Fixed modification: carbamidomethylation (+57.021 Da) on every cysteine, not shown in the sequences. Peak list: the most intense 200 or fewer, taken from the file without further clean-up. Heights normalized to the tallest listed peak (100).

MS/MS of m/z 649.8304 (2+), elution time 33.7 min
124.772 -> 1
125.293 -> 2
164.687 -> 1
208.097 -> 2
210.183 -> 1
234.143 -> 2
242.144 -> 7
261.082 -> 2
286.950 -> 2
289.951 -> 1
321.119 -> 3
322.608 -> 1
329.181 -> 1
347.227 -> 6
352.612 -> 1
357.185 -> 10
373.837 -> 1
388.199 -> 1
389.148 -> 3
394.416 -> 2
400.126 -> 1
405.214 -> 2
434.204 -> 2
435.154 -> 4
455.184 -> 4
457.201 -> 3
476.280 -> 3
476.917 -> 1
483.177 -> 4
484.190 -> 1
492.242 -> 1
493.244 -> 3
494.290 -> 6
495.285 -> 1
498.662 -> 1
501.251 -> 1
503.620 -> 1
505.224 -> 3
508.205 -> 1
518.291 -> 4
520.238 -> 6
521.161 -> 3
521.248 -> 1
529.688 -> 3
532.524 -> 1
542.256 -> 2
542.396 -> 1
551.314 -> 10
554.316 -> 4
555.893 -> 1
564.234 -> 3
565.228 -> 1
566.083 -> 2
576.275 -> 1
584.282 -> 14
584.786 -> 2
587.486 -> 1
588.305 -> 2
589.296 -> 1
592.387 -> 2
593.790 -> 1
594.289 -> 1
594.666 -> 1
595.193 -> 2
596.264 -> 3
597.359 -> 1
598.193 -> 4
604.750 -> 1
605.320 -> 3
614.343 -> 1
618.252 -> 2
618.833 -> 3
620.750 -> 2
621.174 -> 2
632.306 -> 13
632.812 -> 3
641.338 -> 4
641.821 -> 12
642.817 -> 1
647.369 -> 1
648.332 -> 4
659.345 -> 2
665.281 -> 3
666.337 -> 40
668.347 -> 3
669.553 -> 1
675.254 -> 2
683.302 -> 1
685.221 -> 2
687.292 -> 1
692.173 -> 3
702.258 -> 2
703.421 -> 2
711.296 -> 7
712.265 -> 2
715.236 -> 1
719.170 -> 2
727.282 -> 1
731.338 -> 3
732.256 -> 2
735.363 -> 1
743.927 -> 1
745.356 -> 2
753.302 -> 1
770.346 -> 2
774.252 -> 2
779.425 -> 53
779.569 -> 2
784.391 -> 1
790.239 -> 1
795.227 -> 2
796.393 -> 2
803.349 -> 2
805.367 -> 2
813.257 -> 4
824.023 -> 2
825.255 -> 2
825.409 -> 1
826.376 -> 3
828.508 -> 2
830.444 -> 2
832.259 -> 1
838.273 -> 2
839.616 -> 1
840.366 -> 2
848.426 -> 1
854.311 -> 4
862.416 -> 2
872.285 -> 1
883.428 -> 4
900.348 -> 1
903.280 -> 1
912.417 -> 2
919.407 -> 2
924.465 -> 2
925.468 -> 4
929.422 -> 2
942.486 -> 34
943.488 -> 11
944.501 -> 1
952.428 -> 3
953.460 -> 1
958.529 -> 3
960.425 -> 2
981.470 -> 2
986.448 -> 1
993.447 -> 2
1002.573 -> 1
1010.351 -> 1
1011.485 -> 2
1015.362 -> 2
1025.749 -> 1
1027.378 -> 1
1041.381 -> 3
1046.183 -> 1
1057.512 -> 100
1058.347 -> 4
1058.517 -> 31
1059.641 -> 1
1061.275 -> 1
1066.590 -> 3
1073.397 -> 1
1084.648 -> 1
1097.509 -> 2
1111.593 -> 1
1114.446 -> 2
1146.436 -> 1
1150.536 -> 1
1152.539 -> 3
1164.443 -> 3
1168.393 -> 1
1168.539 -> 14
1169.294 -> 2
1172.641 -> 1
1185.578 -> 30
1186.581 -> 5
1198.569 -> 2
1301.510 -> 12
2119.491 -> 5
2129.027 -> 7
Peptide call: LQDYLDGFISK (prob. 99%)
Modified residues: none
Chemical formula: C60H91N13O19
Explained intensity: 55%
Cleavages seen: 10 of 10
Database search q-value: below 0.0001
Source protein: W2 domain-containing protein (PDIGIT_LOCUS7824, A0A9W4UEJ7)
Location: 86-96
Neutral mass: 1297.646 Da
Order taken from the database: none
Peaks accounted for: y9 = 1057.512, y7 = 779.425, y6 = 666.337, y8 = 942.486, y9 M+1 = 1058.517, y10 = 1185.578, y10-H2O++ = 584.282, y10-NH3 = 1168.539, y8 M+1 = 943.488, y5 = 551.314, b2 = 242.144, y4 = 494.290, b4 = 520.238, y3 = 347.227, y10 M+1 = 1186.581, y8-NH3 = 925.468, b10 = 1152.539, b8 = 952.428, y4-H2O = 476.280, y10-H2O++ M+1 = 584.786, y2 = 234.143, b7 = 805.367, y8-H2O = 924.465, a4 = 492.242, a3 = 329.181

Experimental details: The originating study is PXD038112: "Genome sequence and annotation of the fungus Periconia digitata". Species: Periconia digitata. Sample details: strain: Y3 (CNCM I-4278); material: mycelium. Enzymatic digestion was performed using trypsin. Measured on timsTOF Pro.